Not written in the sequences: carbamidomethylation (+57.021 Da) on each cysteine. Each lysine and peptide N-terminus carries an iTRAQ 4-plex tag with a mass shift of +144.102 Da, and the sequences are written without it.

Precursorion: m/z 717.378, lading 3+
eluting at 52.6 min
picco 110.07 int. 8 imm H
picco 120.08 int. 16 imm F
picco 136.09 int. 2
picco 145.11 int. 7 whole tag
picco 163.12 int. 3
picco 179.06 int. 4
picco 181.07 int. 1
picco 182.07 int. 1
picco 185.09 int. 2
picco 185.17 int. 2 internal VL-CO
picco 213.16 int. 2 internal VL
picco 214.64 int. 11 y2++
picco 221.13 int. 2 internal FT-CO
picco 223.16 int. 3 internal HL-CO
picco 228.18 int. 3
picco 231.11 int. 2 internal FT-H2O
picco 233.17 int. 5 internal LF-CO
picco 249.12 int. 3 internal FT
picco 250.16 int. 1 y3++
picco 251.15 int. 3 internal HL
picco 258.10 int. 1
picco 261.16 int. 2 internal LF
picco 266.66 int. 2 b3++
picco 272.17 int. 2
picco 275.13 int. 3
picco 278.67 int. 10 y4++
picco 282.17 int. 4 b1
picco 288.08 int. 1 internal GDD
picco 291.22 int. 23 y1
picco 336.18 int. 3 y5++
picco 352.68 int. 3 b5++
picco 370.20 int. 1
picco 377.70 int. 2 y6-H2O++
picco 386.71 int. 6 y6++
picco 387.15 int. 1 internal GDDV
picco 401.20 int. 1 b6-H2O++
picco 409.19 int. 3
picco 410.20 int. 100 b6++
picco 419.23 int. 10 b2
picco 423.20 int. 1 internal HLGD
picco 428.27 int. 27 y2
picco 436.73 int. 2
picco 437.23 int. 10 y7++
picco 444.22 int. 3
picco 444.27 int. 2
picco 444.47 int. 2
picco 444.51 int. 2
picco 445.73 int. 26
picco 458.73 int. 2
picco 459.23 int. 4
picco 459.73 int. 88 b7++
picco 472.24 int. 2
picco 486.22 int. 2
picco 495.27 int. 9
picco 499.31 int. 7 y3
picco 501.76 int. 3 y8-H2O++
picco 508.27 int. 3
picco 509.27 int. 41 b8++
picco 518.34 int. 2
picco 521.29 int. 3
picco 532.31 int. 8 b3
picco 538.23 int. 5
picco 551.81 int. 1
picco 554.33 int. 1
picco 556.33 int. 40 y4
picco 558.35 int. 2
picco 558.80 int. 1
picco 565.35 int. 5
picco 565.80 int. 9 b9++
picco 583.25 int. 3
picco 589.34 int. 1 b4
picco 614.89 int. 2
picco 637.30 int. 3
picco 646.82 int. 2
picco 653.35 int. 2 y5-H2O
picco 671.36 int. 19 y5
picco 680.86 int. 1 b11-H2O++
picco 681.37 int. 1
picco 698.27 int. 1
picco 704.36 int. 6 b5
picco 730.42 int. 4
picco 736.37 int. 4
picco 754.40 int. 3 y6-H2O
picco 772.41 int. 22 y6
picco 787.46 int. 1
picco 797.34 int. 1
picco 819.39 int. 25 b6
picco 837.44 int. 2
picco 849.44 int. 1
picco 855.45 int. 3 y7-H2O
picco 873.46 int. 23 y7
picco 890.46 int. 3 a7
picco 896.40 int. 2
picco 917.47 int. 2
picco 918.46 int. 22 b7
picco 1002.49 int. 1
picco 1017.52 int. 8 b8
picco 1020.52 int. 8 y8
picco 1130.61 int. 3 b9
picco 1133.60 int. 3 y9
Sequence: HHLGDDVVLFTTDGAHK (prob. 0.99)
Modified residues: only the fixed ones
Share of listed intensity explained: 82%
Source protein: Beta-galactosidase (GLB1, P16278)
Residues: 209-225
Precursor neutral mass: 2149.112 Da
Order not shown by the fragments: none

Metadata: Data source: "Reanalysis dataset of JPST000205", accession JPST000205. This sample is of Homo sapiens origin. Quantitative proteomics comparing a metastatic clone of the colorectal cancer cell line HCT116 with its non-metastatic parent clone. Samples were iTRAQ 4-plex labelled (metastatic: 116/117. Sample details: strain: HCT116; material: cells; health: colorectal cancer; itraq mix: metastatic clone (116, 117) vs non-metastatic parent clone (114, 115). The proteins had been digested by trypsin. The experiment used LTQ Orbitrap Velos as its mass spectrometer.